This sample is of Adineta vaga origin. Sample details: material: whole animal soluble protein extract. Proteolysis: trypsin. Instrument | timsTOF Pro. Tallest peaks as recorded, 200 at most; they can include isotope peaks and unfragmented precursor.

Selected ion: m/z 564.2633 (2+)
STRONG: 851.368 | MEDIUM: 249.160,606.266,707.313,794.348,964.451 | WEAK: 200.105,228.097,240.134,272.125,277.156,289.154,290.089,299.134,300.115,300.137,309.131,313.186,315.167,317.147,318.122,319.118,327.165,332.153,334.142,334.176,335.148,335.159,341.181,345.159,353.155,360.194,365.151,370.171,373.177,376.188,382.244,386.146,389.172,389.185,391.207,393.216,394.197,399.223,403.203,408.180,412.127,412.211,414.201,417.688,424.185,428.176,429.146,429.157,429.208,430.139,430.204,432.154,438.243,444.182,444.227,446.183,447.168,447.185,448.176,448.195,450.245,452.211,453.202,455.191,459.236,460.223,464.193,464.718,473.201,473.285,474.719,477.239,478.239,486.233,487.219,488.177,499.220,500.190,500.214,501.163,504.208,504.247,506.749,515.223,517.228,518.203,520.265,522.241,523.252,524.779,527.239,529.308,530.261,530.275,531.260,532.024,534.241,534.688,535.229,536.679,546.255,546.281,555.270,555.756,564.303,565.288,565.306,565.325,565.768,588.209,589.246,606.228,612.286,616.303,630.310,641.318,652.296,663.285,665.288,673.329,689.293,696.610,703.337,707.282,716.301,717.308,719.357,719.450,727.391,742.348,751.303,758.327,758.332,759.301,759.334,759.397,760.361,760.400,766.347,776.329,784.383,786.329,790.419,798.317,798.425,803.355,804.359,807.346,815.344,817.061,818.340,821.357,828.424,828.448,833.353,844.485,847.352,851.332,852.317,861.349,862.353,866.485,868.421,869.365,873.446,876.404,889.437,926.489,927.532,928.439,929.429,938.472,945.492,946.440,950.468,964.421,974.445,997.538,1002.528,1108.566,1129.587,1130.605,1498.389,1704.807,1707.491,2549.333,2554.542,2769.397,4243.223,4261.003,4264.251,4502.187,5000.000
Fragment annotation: y2 335.148, y3 464.193, y4 535.229, y5 606.266, y6 707.313, y7 794.348, y8 851.368, y9 964.451, b2 277.156, b3 334.176, y2-17 318.122, y3-18 446.183, y3-17 447.168, y4-17 518.203, y5-17 589.246, y6-18^2 345.159, y7-18 776.329, y8-18 833.353, y9-18 946.440, b5-18 504.247, a2 249.160, int AAE 272.125, int GSTA 317.147, int AAEC(+57.02) 432.154, y3-18 isotope 447.185
Proposed peptides:
1. YLGSTAAEC(+57.02)R: confident, 99%
Modifications: carbamidomethylation on C9
Molecular formula: C46H74N14O17S
Theoretical neutral mass: 1126.5077 Da
Matched intensity: 71%
Order not fixed by the main ion series: C9-R10